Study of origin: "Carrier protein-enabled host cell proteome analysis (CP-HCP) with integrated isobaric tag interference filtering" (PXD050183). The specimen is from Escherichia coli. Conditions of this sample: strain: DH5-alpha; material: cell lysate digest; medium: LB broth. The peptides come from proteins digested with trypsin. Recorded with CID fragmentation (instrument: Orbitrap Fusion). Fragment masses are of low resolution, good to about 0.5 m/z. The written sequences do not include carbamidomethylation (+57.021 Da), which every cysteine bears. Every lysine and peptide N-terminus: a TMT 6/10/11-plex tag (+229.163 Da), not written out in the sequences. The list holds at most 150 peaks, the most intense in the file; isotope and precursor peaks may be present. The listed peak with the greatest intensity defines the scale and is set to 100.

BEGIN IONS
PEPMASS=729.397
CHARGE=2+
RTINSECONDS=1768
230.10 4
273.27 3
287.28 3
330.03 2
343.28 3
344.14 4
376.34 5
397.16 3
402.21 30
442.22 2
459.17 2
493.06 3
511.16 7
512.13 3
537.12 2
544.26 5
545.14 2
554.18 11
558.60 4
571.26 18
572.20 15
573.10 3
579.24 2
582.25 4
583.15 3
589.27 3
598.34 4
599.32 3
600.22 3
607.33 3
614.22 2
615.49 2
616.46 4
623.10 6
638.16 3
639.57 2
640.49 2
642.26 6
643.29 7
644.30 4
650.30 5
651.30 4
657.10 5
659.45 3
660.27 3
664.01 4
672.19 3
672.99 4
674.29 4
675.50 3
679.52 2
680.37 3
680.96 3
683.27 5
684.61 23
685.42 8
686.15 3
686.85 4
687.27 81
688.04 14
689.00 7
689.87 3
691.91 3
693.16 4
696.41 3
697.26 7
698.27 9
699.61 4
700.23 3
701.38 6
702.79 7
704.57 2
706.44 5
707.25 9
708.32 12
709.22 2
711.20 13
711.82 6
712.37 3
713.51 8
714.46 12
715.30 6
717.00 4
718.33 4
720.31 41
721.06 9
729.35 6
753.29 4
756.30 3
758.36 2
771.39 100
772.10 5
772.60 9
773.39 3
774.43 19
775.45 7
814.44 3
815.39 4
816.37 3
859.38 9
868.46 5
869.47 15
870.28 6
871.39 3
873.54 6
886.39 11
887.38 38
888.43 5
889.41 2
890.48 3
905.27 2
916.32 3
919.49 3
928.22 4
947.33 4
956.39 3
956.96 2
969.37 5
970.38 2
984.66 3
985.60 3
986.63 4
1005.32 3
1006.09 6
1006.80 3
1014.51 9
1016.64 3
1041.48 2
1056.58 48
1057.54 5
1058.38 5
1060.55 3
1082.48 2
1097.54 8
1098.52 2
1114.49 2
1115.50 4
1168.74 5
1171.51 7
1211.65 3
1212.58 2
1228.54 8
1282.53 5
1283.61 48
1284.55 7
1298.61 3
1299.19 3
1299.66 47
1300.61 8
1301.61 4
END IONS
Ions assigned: 344.14 y3-NH3; 402.21 b2; 459.17 b3; 544.26 a4; 554.18 b4-H2O or y5-NH3; 571.26 y5; 687.27 b5; 720.31 parent-H2O 2+; 756.30 b6-H2O; 771.39 y7; 774.43 b6; 775.45 b6 M+1; 859.38 a7; 869.47 b7-H2O or y8-NH3; 886.39 y8; 887.38 b7; 888.43 b7 M+1; 1056.58 y10; 1057.54 y10 M+1; 1097.54 b9; 1098.52 b9 M+1; 1171.51 y11; 1283.61 b11; 1284.55 b11 M+1
Possible sequences:
1. GDGLDSLPLADR [99%]
Modified residues: only the fixed ones
Formula: C59[13C]4H105N16[15N]O22
Calculated mass: 1456.7725 Da
Matched intensity: 46%
Bond coverage: 9 of 11
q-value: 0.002
Organism: Escherichia coli
Precursor neutral mass: 1456.779 Da
Peptide ends: one end was not made by the enzyme
Residues the ladder does not order: P8-L9, A10-D11